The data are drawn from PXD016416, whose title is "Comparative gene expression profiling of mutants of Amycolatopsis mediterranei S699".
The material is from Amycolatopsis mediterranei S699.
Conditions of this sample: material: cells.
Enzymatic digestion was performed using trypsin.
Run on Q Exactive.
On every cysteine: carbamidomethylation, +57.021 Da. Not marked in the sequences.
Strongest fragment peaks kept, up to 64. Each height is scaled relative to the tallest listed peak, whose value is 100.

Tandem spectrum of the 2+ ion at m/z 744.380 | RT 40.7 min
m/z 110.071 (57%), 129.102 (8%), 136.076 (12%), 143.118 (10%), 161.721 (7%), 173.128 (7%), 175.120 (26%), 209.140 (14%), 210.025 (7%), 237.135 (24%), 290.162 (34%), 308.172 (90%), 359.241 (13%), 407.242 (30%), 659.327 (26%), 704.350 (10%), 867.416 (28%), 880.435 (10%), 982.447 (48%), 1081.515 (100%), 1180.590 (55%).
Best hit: GIHVVDYTEDALR (high)
PTMs: none
Chemical formula: C65H102N18O22
Theoretical neutral mass: 1486.7416 Da
Bond coverage: 8 of 12
Residues whose order the peaks leave open: G1-I2, T8-D10, A11-L12
Peak labels: y1 = 175.12; y3 = 359.24; y6 = 704.35; y7 = 867.42; y8 = 982.45; y9 = 1081.52; y10 = 1180.59; y11^2 = 659.33; b3 = 308.17; b4 = 407.24; b3-H2O = 290.16; a2 = 143.12; HV-CO internal = 209.14; HV internal = 237.14; imm. H = 110.07; imm. Y = 136.08